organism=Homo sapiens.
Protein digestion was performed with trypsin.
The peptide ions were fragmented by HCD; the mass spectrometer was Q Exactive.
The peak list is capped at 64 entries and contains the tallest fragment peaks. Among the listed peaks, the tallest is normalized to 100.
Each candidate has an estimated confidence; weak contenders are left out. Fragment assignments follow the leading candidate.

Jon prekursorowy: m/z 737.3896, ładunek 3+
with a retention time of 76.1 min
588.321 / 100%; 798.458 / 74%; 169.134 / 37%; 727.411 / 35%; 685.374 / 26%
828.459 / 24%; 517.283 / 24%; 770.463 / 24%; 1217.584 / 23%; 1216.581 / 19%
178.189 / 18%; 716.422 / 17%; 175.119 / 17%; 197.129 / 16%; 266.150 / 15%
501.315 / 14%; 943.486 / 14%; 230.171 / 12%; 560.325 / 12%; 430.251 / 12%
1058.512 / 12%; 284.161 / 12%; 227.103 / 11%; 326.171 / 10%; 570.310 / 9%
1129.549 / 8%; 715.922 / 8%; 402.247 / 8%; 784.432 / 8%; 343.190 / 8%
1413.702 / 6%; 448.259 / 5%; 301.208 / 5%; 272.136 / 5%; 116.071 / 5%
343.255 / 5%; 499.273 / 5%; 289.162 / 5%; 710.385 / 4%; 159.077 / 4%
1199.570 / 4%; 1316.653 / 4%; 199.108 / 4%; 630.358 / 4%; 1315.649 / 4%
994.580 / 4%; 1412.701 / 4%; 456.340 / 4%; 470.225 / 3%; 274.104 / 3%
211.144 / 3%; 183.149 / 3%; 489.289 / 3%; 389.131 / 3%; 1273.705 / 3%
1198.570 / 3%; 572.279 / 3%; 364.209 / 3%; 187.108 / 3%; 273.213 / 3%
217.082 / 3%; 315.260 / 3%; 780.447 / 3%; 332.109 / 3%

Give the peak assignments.
159.077 is internal-SA | 169.134 is internal-PV-28 | 175.119 is y1 | 183.149 is internal-PL-28 | 187.108 is internal-VS | 197.129 is internal-PV | 199.108 is internal-TP | 211.144 is internal-PL | 217.082 is internal-ES | 227.103 is internal-PE | 230.171 is intact tag | 266.150 is internal-PVS-18 | 272.136 is y2-17 | 273.213 is a1 | 274.104 is internal-SAD | 284.161 is internal-PVS | 289.162 is y2 | 301.208 is b1 | 326.171 is internal-PEV | 332.109 is internal-DDT | 364.209 is y6^2+ | 389.131 is internal-SADD | 402.247 is y3 | 430.251 is b2 | 470.225 is internal-PVSAD | 489.289 is a3 | 499.273 is b3-18 | 501.315 is y4 | 517.283 is b3 | 560.325 is a4 | 570.310 is b4-18 | 588.321 is b4 | 630.358 is y5 | 685.374 is b5 | 710.385 is y6-17 | 727.411 is y6 | 770.463 is a6 | 780.447 is b6-18 | 798.458 is b6 | 828.459 is y7 | 943.486 is y8 | 994.580 is b8 | 1058.512 is y9 | 1129.549 is y10 | 1198.570 is y11-18 | 1216.581 is y11 | 1217.584 is y11 iso1 | 1315.649 is y12 | 1316.653 is y12 iso1 | 1412.701 is y13 | 1413.702 is y13 iso1

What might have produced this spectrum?
- [TMT6plex]-AESAPLPVSADDTPEVLNR 0.99

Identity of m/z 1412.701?
The peak at m/z 1412.701 is the ion y13, which here means the last 13 residues (PVSADDTPEVLNR), charge 1+.

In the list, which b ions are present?
b1, b2, b3, b4, b5, b6 and b8.

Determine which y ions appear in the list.
y1, y2, y3, y4, y5, y6, y7, y8, y9, y10, y11, y12 and y13.

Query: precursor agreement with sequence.
The error is +1.8 ppm relative to the theoretical m/z of 737.3883.